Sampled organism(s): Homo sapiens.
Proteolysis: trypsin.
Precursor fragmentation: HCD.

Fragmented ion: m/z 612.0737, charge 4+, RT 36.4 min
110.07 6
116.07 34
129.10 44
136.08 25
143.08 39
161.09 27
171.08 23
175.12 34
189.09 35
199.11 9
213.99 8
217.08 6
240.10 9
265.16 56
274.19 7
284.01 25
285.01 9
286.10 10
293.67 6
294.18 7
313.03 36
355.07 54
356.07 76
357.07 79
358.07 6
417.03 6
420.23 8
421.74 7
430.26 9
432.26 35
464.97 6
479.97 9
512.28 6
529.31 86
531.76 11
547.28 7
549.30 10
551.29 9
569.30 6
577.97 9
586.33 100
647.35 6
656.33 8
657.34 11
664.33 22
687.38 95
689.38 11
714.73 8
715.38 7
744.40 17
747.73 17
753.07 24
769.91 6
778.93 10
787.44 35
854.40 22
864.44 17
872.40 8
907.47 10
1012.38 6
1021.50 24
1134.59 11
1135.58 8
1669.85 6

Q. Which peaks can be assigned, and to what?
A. imm. H = 110.07, imm. Y = 136.08, a2 = 161.09, b2-H2O = 171.08, y1 = 175.12, b2 = 189.09, internal PT = 199.11, internal TD = 217.08, y5++ = 265.16, y2 = 274.19, b3-H2O = 286.10, y6++ = 293.67, y4 = 432.26, y5-NH3 = 512.28, y5 = 529.31, y6-NH3 = 569.30, y6 = 586.33, y18+++ = 647.35, y7 = 687.38, y20+++ = 714.73, y21+++ = 753.07, b14++ = 769.91, y15-NH3++ = 778.93, y15++ = 787.44, b8-H2O = 854.40, b8 = 872.40, y9 = 907.47, y10 = 1021.50, y11 = 1134.59

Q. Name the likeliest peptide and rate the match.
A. STDTTKTHPTIKINGYTGPGTVR, near certain

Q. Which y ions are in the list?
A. y1, y2, y4, y5, y6, y7, y9, y10, y11, y15, y18, y20 and y21.

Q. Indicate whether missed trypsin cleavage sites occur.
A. Missed sites: 2, after K6 and K12.

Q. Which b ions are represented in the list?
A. b2, b8 and b14.

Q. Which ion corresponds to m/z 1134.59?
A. The peak at m/z 1134.59 is the ion y11, which here means the last 11 residues (INGYTGPGTVR), charge 1+.